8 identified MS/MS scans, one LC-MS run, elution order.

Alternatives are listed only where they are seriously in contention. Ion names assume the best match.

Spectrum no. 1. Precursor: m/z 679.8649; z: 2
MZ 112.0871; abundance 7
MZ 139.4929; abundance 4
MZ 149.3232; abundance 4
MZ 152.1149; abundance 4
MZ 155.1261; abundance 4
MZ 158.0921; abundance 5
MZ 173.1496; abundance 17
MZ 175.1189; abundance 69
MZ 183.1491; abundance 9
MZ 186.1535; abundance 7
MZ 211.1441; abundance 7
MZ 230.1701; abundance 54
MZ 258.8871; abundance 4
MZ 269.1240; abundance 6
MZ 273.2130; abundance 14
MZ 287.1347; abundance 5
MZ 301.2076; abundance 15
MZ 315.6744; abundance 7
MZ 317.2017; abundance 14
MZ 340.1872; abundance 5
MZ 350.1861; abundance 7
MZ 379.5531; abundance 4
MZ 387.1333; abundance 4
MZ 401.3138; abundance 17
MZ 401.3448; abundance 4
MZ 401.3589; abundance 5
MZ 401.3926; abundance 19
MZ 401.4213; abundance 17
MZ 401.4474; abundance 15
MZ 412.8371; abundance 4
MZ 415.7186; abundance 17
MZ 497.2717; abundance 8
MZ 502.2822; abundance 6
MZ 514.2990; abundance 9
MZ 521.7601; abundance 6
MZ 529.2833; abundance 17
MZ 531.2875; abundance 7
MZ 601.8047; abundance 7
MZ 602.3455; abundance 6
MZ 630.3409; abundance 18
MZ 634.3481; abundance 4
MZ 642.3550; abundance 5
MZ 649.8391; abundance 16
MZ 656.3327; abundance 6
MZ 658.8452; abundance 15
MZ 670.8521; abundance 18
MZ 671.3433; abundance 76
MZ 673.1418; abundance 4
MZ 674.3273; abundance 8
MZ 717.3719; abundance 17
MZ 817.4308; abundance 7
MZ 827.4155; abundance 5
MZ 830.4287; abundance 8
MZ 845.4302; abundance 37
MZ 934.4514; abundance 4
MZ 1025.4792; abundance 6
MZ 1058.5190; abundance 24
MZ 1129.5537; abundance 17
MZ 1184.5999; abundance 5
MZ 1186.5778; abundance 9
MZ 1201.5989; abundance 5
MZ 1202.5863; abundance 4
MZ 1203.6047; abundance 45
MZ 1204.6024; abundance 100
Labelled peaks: 175.1189 -> y1 | 514.2990 -> y4 | 642.3550 -> y5 | 1058.5190 -> y9 | 301.2076 -> b1 | 502.2822 -> b3 | 630.3409 -> b4 | 717.3719 -> b5 | 845.4302 -> b6 | 1184.5999 -> b9 | 158.0921 -> y1-NH3 | 287.1347 -> y2-NH3 | 497.2717 -> y4-NH3 | 827.4155 -> b6-H2O | 273.2130 -> a1 | 602.3455 -> a4 | 817.4308 -> a6 | 340.1872 -> internal PLE | 112.0871 -> immonium R-NH3 | 230.1701 -> tag ion
Sequence: (tmt)-ASNQSQPLER
Posterior probability: 99%
Close rivals: n/a
Modified residues: a TMT 6/10/11-plex tag on the N-terminus | Elemental formula: C53[13C]4H96N17[15N]O20 | Precursor mass error: -0.0 ppm | Bond coverage: 6 of 9 | Protein: Oxysterol-binding protein (Osbpl2, A6KMB6) | Location: 119-128

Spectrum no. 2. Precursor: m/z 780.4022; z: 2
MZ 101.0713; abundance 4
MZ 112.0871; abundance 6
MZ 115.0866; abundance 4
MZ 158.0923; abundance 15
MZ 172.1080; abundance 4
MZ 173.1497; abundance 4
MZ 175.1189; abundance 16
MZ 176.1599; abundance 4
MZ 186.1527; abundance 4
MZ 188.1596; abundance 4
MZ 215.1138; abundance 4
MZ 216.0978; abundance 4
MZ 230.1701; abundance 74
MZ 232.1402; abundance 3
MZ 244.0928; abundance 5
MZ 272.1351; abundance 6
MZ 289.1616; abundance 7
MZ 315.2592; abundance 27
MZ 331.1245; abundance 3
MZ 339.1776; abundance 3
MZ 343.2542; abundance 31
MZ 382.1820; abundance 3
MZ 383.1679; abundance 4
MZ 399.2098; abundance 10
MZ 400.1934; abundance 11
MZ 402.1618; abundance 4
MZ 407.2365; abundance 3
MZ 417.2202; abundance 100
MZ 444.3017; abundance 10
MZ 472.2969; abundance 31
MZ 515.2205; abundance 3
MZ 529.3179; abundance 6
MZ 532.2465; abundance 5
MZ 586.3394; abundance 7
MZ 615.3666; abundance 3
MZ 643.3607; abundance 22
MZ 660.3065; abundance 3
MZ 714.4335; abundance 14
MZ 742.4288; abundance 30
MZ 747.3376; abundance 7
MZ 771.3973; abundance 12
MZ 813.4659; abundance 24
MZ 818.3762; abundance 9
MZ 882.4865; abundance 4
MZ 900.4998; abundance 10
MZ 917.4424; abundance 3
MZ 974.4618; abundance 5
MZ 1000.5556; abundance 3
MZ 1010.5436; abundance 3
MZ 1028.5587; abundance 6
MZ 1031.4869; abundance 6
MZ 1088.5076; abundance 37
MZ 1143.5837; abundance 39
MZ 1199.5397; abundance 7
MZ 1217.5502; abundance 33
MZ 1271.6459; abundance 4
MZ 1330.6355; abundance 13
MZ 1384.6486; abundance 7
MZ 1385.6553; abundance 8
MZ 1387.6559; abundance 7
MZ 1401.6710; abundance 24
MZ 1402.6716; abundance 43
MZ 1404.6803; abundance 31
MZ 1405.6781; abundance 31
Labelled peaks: 175.1189 -> y1 | 232.1402 -> y2 | 289.1616 -> y3 | 417.2202 -> y4 | 532.2465 -> y5 | 660.3065 -> y6 | 747.3376 -> y7 | 818.3762 -> y8 | 917.4424 -> y9 | 974.4618 -> y10 | 1031.4869 -> y11 | 1088.5076 -> y12 | 1217.5502 -> y13 | 343.2542 -> b1 | 472.2969 -> b2 | 529.3179 -> b3 | 586.3394 -> b4 | 643.3607 -> b5 | 742.4288 -> b6 | 813.4659 -> b7 | 900.4998 -> b8 | 1028.5587 -> b9 | 1143.5837 -> b10 | 1271.6459 -> b11 | 158.0923 -> y1-NH3 | 215.1138 -> y2-NH3 | 272.1351 -> y3-NH3 | 399.2098 -> y4-H2O | 400.1934 -> y4-NH3 | 515.2205 -> y5-NH3 | 1199.5397 -> y13-H2O | 882.4865 -> b8-H2O | 1010.5436 -> b9-H2O | 315.2592 -> a1 | 444.3017 -> a2 | 615.3666 -> a5 | 714.4335 -> a6 | 1000.5556 -> a9 | 771.3973 -> prec-H2O 2+ | 216.0978 -> internal SQ | 244.0928 -> internal QD | 331.1245 -> internal SQD | 402.1618 -> internal ASQD | 101.0713 -> immonium Q | 112.0871 -> immonium R-NH3 | 230.1701 -> tag ion
Sequence: (tmt)-LEGGGVASQDQGGR
Posterior probability: 99%
Close rivals: n/a
Modified residues: a TMT 6/10/11-plex tag on the N-terminus | Elemental formula: C60[13C]4H107N20[15N]O24 | Precursor mass error: -0.3 ppm | Bond coverage: 13 of 13 | Protein: Scaffold attachment factor B2 (Safb2, A0A8I6AJV7) | Location: 965-978

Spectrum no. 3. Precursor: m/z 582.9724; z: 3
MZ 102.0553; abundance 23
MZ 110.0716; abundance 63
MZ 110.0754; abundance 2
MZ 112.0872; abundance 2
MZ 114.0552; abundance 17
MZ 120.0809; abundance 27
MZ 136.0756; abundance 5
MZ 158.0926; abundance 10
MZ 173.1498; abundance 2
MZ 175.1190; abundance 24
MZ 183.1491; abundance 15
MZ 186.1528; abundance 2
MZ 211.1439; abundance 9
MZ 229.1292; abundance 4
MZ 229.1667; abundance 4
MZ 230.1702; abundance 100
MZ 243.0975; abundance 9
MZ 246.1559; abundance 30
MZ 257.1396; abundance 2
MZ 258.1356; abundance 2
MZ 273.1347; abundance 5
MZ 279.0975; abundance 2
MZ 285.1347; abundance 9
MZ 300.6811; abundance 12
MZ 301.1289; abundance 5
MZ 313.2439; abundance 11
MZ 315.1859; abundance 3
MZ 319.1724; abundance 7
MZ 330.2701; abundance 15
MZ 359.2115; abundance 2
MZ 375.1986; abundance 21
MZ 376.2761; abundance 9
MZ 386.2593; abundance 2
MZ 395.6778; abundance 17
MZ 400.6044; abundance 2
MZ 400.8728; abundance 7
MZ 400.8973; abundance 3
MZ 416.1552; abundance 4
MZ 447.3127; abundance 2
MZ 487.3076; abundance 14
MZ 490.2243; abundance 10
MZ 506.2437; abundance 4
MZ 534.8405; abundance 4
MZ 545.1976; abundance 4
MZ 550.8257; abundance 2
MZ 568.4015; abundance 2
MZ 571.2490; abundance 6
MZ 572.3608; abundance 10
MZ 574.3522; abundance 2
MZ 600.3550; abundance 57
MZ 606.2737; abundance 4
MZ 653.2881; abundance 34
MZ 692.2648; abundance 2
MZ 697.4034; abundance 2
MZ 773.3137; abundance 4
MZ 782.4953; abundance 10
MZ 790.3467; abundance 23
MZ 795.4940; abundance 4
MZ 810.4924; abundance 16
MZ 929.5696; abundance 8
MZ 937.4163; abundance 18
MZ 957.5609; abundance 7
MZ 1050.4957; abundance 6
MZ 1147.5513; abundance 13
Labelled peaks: 175.1190 -> y1 | 246.1559 -> y2 | 375.1986 -> y3 | 490.2243 -> y4 | 653.2881 -> y5 | 790.3467 -> y6 | 395.6778 -> y6 2+ | 937.4163 -> y7 | 1050.4957 -> y8 | 1147.5513 -> y9 | 114.0552 -> b1 | 243.0975 -> b2 | 600.3550 -> b3 | 300.6811 -> b3 2+ | 697.4034 -> b4 | 810.4924 -> b5 | 957.5609 -> b6 | 158.0926 -> y1-NH3 | 229.1292 -> y2-NH3 | 773.3137 -> y6-NH3 | 572.3608 -> a3 | 782.4953 -> a5 | 929.5696 -> a6 | 183.1491 -> internal PL-CO | 211.1439 -> internal PL | 257.1396 -> internal FH-CO | 273.1347 -> internal HY-CO | 279.0975 -> internal YD | 285.1347 -> internal FH | 301.1289 -> internal HY | 416.1552 -> internal HYD | 487.3076 -> internal EK(tmt) | 545.1976 -> internal HYDE | 568.4015 -> internal K(tmt)PL | 102.0553 -> immonium E | 110.0716 -> immonium H | 112.0872 -> immonium R-NH3 | 120.0809 -> immonium F | 136.0756 -> immonium Y | 230.1702 -> tag ion
Sequence: (ac)-AEK(tmt)PLFHYDEAR
Posterior probability: 99%
Close rivals: n/a
Modified residues: acetylation on the N-terminus and a TMT 6/10/11-plex tag on K3 | Elemental formula: C77[13C]4H120N19[15N]O23 | Precursor mass error: +0.8 ppm | Bond coverage: 11 of 11

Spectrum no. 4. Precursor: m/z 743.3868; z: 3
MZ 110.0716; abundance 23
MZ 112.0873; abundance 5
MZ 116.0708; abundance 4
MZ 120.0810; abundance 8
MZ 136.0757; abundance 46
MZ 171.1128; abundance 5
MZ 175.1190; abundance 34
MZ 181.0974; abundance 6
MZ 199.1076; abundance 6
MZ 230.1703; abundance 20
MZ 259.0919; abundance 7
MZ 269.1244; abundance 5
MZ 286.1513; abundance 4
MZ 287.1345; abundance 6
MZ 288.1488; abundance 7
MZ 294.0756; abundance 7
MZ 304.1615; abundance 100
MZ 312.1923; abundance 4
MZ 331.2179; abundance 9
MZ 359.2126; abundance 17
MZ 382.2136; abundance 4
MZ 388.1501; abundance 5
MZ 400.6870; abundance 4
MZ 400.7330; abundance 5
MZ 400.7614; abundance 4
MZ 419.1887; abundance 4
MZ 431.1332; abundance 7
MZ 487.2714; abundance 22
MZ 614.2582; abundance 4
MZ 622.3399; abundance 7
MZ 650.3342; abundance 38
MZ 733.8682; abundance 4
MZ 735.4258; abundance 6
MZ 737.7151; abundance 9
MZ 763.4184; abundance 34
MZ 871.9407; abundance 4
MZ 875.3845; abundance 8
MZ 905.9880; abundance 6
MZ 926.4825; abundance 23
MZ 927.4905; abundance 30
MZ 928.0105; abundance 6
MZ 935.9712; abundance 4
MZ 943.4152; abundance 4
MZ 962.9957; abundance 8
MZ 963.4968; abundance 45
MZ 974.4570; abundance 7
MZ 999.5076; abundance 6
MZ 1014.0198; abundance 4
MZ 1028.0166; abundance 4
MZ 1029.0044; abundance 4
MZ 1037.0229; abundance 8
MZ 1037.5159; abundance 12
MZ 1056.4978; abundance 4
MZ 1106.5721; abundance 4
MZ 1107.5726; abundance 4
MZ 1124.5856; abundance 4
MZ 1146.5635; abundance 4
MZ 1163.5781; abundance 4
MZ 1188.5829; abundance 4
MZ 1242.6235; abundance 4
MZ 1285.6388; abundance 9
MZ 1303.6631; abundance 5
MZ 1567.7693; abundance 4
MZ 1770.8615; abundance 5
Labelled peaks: 175.1190 -> y1 | 304.1615 -> y2 | 419.1887 -> y3 | 288.1488 -> y4 2+ | 359.2126 -> b1 | 487.2714 -> b2 | 650.3342 -> b3 | 763.4184 -> b4 | 926.4825 -> b5 | 1124.5856 -> b7 | 962.9957 -> b14 2+ | 286.1513 -> y2-H2O | 287.1345 -> y2-NH3 | 875.3845 -> y7-NH3 | 974.4570 -> y8-NH3 | 1188.5829 -> y10-NH3 | 1285.6388 -> y11-NH3 | 1106.5721 -> b7-H2O | 331.2179 -> a1 | 622.3399 -> a3 | 735.4258 -> a4 | 737.7151 -> prec-NH3 3+ | 171.1128 -> internal PT-CO | 181.0974 -> internal PT-H2O | 199.1076 -> internal PT | 312.1923 -> internal PTI | 112.0873 -> immonium R-NH3 | 136.0757 -> immonium Y | 230.1703 -> tag ion | 1107.5726 -> b7-H2O isotope
Sequence: (tmt)-EQYIYPTIVSTERDER
Posterior probability: 99%
Close rivals: n/a
Modified residues: a TMT 6/10/11-plex tag on the N-terminus | Elemental formula: C95[13C]4H155N24[15N]O33 | Precursor mass error: +2.8 ppm | Bond coverage: 10 of 15 | Protein: Pseudouridylate synthase 1 homolog (Pus1, Q4KM92) | Location: 366-381

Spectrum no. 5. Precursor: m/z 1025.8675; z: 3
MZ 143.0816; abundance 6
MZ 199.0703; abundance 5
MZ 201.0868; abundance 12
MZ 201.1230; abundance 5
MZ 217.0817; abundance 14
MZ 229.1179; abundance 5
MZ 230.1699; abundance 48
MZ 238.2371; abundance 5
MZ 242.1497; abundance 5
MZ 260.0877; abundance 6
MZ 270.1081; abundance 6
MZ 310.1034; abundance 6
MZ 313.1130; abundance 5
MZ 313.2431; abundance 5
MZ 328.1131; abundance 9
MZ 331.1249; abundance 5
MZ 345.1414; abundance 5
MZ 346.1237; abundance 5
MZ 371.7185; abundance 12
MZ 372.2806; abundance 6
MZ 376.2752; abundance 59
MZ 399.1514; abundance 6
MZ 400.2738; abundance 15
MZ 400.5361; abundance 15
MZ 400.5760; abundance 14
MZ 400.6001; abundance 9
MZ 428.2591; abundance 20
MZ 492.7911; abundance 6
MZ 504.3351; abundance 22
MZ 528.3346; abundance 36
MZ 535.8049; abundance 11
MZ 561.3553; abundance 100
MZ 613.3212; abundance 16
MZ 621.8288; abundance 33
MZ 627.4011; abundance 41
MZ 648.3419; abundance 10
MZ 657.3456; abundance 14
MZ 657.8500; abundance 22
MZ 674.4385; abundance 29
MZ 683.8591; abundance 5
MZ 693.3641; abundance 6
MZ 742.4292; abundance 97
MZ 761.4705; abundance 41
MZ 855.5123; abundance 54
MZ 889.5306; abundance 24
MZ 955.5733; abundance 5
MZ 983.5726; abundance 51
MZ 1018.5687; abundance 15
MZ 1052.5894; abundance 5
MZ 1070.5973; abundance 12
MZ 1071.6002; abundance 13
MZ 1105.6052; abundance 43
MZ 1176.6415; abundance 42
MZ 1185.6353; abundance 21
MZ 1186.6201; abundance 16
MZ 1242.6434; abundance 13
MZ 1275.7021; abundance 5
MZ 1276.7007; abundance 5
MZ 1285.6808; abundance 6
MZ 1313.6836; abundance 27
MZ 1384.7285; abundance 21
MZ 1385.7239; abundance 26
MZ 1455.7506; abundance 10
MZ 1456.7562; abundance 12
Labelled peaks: 376.2752 -> y1 | 504.3351 -> y2 | 561.3553 -> y3 | 674.4385 -> y4 | 761.4705 -> y5 | 889.5306 -> y6 | 1018.5687 -> y7 | 1105.6052 -> y8 | 1176.6415 -> y9 | 1275.7021 -> y10 | 400.2738 -> b2 | 528.3346 -> b3 | 627.4011 -> b4 | 742.4292 -> b5 | 855.5123 -> b6 | 983.5726 -> b7 | 1070.5973 -> b8 | 1185.6353 -> b9 | 1242.6434 -> b10 | 1313.6836 -> b11 | 1384.7285 -> b12 | 1455.7506 -> b13 | 1052.5894 -> b8-H2O | 372.2806 -> a2 | 955.5733 -> a7 | 143.0816 -> internal AA | 199.0703 -> internal DT-H2O | 201.0868 -> internal AE | 201.1230 -> internal TV | 217.0817 -> internal DT | 229.1179 -> internal DL | 242.1497 -> internal LQ | 260.0877 -> internal SDG | 313.1130 -> internal QSD-H2O | 328.1131 -> internal EDT-H2O | 331.1249 -> internal QSD | 345.1414 -> internal SEQ | 346.1237 -> internal EDT | 230.1699 -> tag ion | 1071.6002 -> b8 isotope | 1276.7007 -> y10 isotope | 1385.7239 -> b12 isotope | 1456.7562 -> b13 isotope
Sequence: (tmt)-GLQVDLQSDGAAAEDTVASEQSLGQK(tmt)
Posterior probability: 99%
Close rivals: n/a
Modified residues: a TMT 6/10/11-plex tag on the N-terminus and a TMT 6/10/11-plex tag on K26 | Elemental formula: C123[13C]8H217N33[15N]2O49 | Precursor mass error: +1.1 ppm | Bond coverage: 22 of 25

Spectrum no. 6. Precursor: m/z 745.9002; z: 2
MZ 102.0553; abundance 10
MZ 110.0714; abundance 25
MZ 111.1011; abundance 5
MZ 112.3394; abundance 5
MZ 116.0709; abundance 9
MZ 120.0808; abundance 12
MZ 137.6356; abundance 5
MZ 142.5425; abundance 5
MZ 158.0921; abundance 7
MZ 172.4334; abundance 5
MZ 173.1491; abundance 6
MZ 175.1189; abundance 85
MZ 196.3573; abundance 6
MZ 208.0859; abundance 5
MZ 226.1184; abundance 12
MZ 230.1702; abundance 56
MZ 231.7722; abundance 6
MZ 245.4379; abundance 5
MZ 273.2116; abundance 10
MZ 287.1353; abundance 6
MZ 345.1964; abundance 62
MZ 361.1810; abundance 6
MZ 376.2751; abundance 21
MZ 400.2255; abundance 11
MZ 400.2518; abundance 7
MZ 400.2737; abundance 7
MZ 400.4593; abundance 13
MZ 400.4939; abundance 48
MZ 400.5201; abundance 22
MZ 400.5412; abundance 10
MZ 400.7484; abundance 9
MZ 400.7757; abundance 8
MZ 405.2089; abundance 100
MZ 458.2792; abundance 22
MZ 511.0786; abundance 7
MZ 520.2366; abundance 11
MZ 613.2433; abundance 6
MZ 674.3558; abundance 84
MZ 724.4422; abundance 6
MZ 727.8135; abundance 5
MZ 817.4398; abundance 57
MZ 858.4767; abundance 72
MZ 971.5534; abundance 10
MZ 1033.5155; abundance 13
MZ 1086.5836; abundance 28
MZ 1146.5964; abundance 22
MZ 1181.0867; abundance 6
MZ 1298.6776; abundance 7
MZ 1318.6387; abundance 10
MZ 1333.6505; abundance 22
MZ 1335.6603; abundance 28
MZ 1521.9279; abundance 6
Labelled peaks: 175.1189 -> y1 | 405.2089 -> y3 | 520.2366 -> y4 | 817.4398 -> y7 | 1033.5155 -> y9 | 1146.5964 -> y10 | 345.1964 -> b1 | 458.2792 -> b2 | 674.3558 -> b4 | 858.4767 -> b6 | 971.5534 -> b7 | 1086.5836 -> b8 | 158.0921 -> y1-NH3 | 287.1353 -> y2-NH3 | 1298.6776 -> b10-H2O | 102.0553 -> immonium E | 230.1702 -> tag ion
Sequence: (tmt)-DLTDALLDTER
Posterior probability: 99%
Close rivals: n/a
Modified residues: a TMT 6/10/11-plex tag on the N-terminus | Elemental formula: C60[13C]4H108N15[15N]O24 | Precursor mass error: +2.1 ppm | Bond coverage: 7 of 10 | Protein: Autophagy related 2A (Atg2a, A0A8I6A310) | Location: 1290-1300

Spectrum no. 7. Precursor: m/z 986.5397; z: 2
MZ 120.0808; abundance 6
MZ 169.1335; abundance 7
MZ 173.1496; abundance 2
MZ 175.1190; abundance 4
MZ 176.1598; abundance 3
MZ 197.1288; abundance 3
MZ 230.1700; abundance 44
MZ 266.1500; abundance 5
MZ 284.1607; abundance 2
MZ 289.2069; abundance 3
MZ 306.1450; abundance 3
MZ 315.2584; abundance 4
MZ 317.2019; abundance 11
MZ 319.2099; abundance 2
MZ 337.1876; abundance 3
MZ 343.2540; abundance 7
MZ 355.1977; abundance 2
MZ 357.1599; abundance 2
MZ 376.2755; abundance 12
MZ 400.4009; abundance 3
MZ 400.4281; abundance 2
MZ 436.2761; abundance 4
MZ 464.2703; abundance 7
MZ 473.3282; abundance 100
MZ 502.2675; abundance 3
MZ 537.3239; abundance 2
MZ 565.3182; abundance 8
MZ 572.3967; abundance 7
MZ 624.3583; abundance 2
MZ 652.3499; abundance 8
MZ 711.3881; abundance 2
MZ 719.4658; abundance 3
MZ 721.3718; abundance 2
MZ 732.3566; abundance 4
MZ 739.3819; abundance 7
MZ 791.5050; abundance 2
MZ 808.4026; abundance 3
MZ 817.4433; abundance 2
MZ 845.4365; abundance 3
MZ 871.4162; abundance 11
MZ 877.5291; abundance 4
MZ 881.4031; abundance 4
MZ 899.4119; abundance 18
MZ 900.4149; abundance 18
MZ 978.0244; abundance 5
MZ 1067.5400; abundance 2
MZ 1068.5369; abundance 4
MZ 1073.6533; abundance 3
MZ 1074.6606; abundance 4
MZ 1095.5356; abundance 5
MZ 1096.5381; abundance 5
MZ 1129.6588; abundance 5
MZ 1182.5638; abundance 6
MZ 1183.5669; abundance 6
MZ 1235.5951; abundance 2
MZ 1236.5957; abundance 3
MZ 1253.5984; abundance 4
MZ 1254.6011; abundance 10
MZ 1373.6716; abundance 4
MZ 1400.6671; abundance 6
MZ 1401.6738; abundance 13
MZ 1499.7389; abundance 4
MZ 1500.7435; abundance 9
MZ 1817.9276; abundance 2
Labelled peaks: 376.2755 -> y1 | 473.3282 -> y2 | 572.3967 -> y3 | 719.4658 -> y4 | 877.5291 -> y6 | 1073.6533 -> y8 | 317.2019 -> b1 | 464.2703 -> b2 | 565.3182 -> b3 | 652.3499 -> b4 | 739.3819 -> b5 | 899.4119 -> b6 | 1095.5356 -> b8 | 1182.5638 -> b9 | 1253.5984 -> b10 | 1400.6671 -> b11 | 1499.7389 -> b12 | 721.3718 -> b5-H2O | 881.4031 -> b6-H2O | 1235.5951 -> b10-H2O | 289.2069 -> a1 | 436.2761 -> a2 | 624.3583 -> a4 | 711.3881 -> a5 | 871.4162 -> a6 | 1067.5400 -> a8 | 978.0244 -> prec-NH3 2+ | 169.1335 -> internal PV-CO | 197.1288 -> internal PV | 266.1500 -> internal PVS-H2O | 284.1607 -> internal PVS | 306.1450 -> internal SAF | 355.1977 -> internal PVSA | 357.1599 -> internal C(cam)PV | 502.2675 -> internal PVSAF | 120.0808 -> immonium F | 230.1700 -> tag ion | 900.4149 -> b6 isotope | 1074.6606 -> y8 isotope | 1096.5381 -> b8 isotope | 1183.5669 -> b9 isotope
Sequence: (tmt)-SFTSSC(cam)PVSAFVPK(tmt)
Posterior probability: 99%
Close rivals: n/a
Modified residues: a TMT 6/10/11-plex tag on the N-terminus, carbamidomethylation on C6 and a TMT 6/10/11-plex tag on K14 | Elemental formula: C84[13C]8H144N18[15N]2O25S | Precursor mass error: +5.4 ppm | Bond coverage: 12 of 13 | Protein: Oxaloacetate tautomerase FAHD1, mitochondrial (Fahd1, Q6AYQ8) | Location: 121-134

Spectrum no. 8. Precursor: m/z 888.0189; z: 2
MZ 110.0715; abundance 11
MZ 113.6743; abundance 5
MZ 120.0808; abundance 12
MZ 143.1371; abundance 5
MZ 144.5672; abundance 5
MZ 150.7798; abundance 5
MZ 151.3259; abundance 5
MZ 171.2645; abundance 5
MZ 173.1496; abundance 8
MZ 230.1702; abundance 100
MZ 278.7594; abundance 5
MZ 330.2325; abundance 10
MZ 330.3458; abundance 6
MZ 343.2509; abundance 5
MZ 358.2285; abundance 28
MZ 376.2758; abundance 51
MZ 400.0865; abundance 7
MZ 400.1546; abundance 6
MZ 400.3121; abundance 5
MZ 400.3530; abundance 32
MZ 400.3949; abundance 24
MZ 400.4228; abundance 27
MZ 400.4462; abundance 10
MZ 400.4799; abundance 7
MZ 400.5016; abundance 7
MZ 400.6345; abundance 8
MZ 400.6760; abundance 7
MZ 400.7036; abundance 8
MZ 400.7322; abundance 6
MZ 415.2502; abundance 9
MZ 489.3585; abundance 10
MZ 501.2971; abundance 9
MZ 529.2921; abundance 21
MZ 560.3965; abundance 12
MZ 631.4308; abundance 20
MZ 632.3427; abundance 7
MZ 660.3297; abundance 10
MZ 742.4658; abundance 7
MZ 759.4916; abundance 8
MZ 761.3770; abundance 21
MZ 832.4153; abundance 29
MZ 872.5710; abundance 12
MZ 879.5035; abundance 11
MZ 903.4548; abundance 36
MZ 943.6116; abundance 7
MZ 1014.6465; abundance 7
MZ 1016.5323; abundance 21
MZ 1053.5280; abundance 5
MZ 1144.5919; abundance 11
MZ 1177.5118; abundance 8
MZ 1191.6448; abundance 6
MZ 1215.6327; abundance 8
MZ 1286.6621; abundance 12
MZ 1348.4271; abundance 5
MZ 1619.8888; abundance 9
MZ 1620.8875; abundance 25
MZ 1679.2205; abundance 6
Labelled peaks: 376.2758 -> y1 | 489.3585 -> y2 | 560.3965 -> y3 | 631.4308 -> y4 | 759.4916 -> y5 | 872.5710 -> y6 | 943.6116 -> y7 | 1014.6465 -> y8 | 358.2285 -> b1 | 415.2502 -> b2 | 529.2921 -> b3 | 660.3297 -> b4 | 761.3770 -> b5 | 832.4153 -> b6 | 903.4548 -> b7 | 1016.5323 -> b8 | 1144.5919 -> b9 | 1215.6327 -> b10 | 1286.6621 -> b11 | 742.4658 -> y5-NH3 | 330.2325 -> a1 | 501.2971 -> a3 | 879.5035 -> prec-NH3 2+ | 230.1702 -> tag ion
Sequence: (tmt)-QGNMTAALQAALK(tmt)
Posterior probability: 99%
Close rivals: n/a
Modified residues: a TMT 6/10/11-plex tag on the N-terminus and a TMT 6/10/11-plex tag on K13 | Elemental formula: C71[13C]8H137N19[15N]2O22S | Precursor mass error: +3.1 ppm | Bond coverage: 12 of 12 | Protein: Actin-related protein 2/3 complex subunit 5 (Arpc5, Q4KLF8) | Location: 48-60

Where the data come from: Biological source: Rattus norvegicus. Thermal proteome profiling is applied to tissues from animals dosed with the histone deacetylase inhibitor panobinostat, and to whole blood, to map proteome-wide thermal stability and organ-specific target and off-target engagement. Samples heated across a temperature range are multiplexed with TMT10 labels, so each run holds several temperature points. Digested with trypsin. Data were collected with HCD fragmentation on Q Exactive.